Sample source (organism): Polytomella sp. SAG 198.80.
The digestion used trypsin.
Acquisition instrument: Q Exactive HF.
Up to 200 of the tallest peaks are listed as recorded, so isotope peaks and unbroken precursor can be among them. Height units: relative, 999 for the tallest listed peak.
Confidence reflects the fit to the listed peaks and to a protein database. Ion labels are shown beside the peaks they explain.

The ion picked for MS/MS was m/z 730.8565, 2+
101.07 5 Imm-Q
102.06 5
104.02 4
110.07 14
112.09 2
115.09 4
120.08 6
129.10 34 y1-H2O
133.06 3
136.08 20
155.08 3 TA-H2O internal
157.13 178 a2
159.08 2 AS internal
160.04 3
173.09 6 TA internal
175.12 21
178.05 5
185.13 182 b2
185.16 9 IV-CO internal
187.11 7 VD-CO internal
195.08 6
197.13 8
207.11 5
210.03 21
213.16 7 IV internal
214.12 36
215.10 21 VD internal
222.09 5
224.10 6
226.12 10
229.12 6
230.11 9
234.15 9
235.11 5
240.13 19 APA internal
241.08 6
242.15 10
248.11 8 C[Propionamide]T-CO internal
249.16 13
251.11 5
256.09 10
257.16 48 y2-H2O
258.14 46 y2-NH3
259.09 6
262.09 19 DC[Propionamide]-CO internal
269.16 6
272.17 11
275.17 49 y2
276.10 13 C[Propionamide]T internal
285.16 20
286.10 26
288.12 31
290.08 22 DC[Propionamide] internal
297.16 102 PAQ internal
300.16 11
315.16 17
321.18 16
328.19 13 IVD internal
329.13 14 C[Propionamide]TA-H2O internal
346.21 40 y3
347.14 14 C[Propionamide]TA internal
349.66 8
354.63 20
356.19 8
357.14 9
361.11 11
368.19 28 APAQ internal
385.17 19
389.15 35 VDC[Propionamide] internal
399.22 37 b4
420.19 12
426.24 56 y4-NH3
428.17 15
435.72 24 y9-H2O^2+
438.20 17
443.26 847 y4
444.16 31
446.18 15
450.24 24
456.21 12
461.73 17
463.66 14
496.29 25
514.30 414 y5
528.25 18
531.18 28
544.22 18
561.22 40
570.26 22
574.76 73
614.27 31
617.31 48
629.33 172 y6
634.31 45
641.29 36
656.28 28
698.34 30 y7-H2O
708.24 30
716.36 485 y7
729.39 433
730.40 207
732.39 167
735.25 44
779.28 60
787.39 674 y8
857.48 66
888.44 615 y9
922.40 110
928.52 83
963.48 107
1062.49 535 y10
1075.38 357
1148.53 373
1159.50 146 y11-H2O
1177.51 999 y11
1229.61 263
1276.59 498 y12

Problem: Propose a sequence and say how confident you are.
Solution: AIVDC[Propionamide]TASDAPAQK [90%]

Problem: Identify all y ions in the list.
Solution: y2, y3, y4, y5, y6, y7, y8, y9, y10, y11 and y12.

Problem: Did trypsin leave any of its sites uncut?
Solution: None present.